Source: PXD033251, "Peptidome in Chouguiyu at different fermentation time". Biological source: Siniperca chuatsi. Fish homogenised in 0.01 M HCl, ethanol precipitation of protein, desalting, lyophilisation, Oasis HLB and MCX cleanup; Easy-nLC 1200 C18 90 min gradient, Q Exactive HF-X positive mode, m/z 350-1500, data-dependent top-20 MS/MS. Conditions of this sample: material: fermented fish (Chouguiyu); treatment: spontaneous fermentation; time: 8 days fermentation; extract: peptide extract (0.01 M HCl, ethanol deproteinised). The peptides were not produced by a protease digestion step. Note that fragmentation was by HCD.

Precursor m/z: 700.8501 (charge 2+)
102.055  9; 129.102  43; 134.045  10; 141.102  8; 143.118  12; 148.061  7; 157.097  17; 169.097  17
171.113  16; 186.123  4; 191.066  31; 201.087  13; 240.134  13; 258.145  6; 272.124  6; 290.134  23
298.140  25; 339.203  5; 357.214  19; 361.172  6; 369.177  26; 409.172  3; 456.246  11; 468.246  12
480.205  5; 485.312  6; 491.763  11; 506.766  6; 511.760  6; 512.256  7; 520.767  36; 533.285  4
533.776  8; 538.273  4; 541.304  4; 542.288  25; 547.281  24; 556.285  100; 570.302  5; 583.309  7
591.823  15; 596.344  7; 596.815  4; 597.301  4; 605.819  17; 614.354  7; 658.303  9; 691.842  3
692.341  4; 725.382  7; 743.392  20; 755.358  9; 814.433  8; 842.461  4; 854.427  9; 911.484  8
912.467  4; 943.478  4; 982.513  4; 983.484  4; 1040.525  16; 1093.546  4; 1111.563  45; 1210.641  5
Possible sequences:
- KEVKEEPAEAVGD (confidence 0.99)
Elemental formula: C59H97N15O24
Calculated mass: 1399.6831 Da
Bonds covered: 10 of 12
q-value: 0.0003
Source protein: Troponin I (B9VJM2)
Location: 141-153
Measured neutral mass: 1399.686 Da
Ion assignments: 102.06 = Imm-E | 129.10 = VG-CO internal | 134.05 = y1 | 141.10 = PA-CO internal | 143.12 = AV-CO internal | 157.10 = VG internal | 169.10 = PA internal | 171.11 = AV internal | 191.07 = y2 | 201.09 = AE internal | 240.13 = b2-H2O | 258.15 = b2 | 272.12 = y3-H2O | 290.13 = y3 | 298.14 = EPA internal | 339.20 = b3-H2O | 357.21 = b3 | 361.17 = y4 | 369.18 = PAEA internal | 456.25 = b8²⁺ | 468.25 = PAEAV internal | 485.31 = b4 | 511.76 = b9-H2O²⁺ | 512.26 = b9-NH3²⁺ | 520.77 = b9²⁺ | 547.28 = b10-H2O²⁺ | 556.29 = b10²⁺ | 596.34 = b5-H2O | 596.82 = b11-H2O²⁺ | 597.30 = b11-NH3²⁺ | 605.82 = b11²⁺ | 614.35 = b5 | 658.30 = y7 | 691.84 = p-H2O²⁺ | 692.34 = p-NH3²⁺ | 725.38 = b6-H2O | 743.39 = b6 | 911.48 = b8 | 1040.53 = b9 | 1093.55 = b10-H2O | 1111.56 = b10 | 1210.64 = b11